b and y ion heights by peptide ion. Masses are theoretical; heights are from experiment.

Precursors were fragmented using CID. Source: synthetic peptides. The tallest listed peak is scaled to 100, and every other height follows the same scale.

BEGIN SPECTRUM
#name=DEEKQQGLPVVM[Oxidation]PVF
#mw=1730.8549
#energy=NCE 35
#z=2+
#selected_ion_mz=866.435
m/z        Height     Ion
804.432    100        y7
928.437    63         b8
783.895    16         b14^2
1370.662   16         b12
758.332    11         b6
974.538    11         y9
1124.558   11         b10
1223.627   11         b11
362.207    5          y3
509.243    5          y4
808.921    5          y14^2
END SPECTRUM

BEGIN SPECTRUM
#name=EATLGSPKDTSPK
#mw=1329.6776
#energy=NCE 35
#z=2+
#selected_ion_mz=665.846
m/z        Height     Ion
656.325    100        b7
899.447    83         b9
432.245    68         y4
916.473    63         y9
772.420    39         y7
565.806    36         y11^2
859.452    21         y8
244.166    19         y2
1087.527   16         b11
515.282    15         y10^2
601.325    15         y12^2
1029.557   11         y10
547.272    7          y5
302.135    6          b3
331.198    4          y3
386.714    4          y7^2
1130.605   4          y11
415.219    3          b4
458.740    3          y9^2
592.793    3          b12^2
1000.495   3          b10
430.230    2          y8^2
559.272    2          b6
472.240    1          b5
675.367    1          y6
END SPECTRUM

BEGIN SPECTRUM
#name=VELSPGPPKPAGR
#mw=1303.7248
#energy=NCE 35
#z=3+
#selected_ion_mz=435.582
m/z        Height     Ion
538.814    100        y11^2
482.272    17         y10^2
603.336    17         y12^2
361.719    16         y7^2
229.118    15         b2
200.619    11         y4^2
429.234    9          b4
390.230    6          y8^2
400.230    6          y4
625.378    4          y6
342.202    3          b3
313.193    2          y6^2
528.325    2          y5
END SPECTRUM

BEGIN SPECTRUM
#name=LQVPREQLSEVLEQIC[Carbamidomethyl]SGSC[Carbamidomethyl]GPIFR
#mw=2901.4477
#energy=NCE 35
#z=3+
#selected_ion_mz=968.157
m/z        Height     Ion
1140.492   100        y10
1291.141   72         b23^2
881.989    68         b15^2
825.446    61         b14^2
893.430    61         y8
1157.562   55         b20^2
589.346    52         y5
980.462    51         y9
1364.675   49         b24^2
749.376    48         y6
1077.547   45         b19^2
836.408    36         y7
1034.031   31         b18^2
1186.073   28         b21^2
1253.577   28         y11
1005.520   27         b17^2
532.324    25         y4
761.417    24         b13^2
590.820    20         b10^2
1281.626   19         y22^2
696.896    16         b12^2
1381.635   15         y12
640.354    14         b11^2
1279.700   14         b11
926.440    13         y16^2
322.187    11         y2
851.473    11         b7
812.385    10         y14^2
1180.632   10         b10
1392.785   10         b12
1521.827   9          b13
570.750    8          y10^2
861.919    8          y15^2
1234.599   8          b22^2
1510.678   8          y13
723.415    7          b6
1026.498   7          y18^2
691.321    6          y12^2
1051.589   6          b9
627.292    5          y11^2
1090.527   5          y19^2
1649.886   5          b14
755.842    4          y13^2
1331.160   4          y23^2
1155.049   3          y20^2
1623.762   3          y14
1762.970   3          b15
341.218    2          b3
435.271    2          y3
482.782    2          b8^2
526.298    2          b9^2
1395.189   2          y24^2
362.211    1          b6^2
438.271    1          b4
447.219    1          y8^2
594.372    1          b5
END SPECTRUM

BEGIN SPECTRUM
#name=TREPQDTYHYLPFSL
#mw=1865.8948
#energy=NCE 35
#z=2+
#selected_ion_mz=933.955
m/z        Height     Ion
1404.654   100        b11
828.385    32         b7
646.289    31         b10^2
824.891    29         b13^2
1291.570   28         b10
463.255    27         y4
727.337    27         b6
868.407    26         b14^2
702.831    23         b11^2
876.461    22         y7
739.403    18         y6
1128.507   18         b9
751.357    15         b12^2
991.448    15         b8
1140.572   15         y9
438.734    13         y7^2
576.339    12         y5
883.431    11         y14^2
805.380    9          y13^2
564.757    7          b9^2
387.199    4          b3
570.790    3          y9^2
612.310    3          b5
628.303    3          y10^2
692.333    3          y11^2
740.859    3          y12^2
1039.525   3          y8
1255.599   3          y10
1480.711   3          y12
1501.707   3          b12
366.202    2          y3
1648.775   2          b13
484.251    1          b4
496.228    1          b8^2
520.266    1          y8^2
1383.658   1          y11
1609.753   1          y13
END SPECTRUM

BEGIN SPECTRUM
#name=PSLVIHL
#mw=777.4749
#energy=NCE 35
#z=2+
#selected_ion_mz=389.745
m/z        Height     Ion
324.197    100        b6^2
594.397    55         y5
681.429    42         y6
481.313    23         y4
185.092    21         b2
510.329    21         b5
269.161    19         y2
382.245    14         y3
397.245    11         b4
298.176    9          b3
647.388    8          b6
132.102    2          y1
END SPECTRUM

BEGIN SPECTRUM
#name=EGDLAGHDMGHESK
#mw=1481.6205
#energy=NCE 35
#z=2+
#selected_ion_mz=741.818
m/z        Height     Ion
997.416    100        y9
591.272    69         y11^2
688.308    61         y6
625.249    48         b12^2
1068.453   42         y10
795.327    39         b8
940.394    37         y8
557.268    34         y5
1120.448   32         b11
648.786    29         y12^2
668.765    27         b13^2
803.335    21         y7
926.367    21         b9
680.300    19         b7
1249.490   16         b12
415.182    13         b4
470.701    6          y8^2
1336.522   6          b13
499.211    5          y9^2
363.187    3          y3
500.246    3          y4
983.389    3          b10
END SPECTRUM

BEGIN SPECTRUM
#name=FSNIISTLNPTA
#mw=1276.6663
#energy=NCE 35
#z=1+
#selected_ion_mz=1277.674
m/z        Height     Ion
990.525    100        b9
876.483    31         b8
1188.626   17         b11
703.362    15         y7
763.398    9          b7
575.319    8          b5
1087.578   7          b10
616.330    5          y6
816.446    4          y8
462.235    3          b4
662.351    2          b6
929.530    2          y9
1043.573   2          y10
515.282    1          y5
END SPECTRUM

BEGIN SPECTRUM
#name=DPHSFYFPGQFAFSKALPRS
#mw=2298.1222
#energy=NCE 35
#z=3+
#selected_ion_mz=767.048
m/z        Height     Ion
975.499    100        y17^2
931.983    54         y16^2
662.293    38         b11^2
858.449    38         y15^2
703.383    31         y13^2
976.557    31         y9
776.917    23         y14^2
758.452    15         y7
543.325    8          y5
747.310    8          b6
END SPECTRUM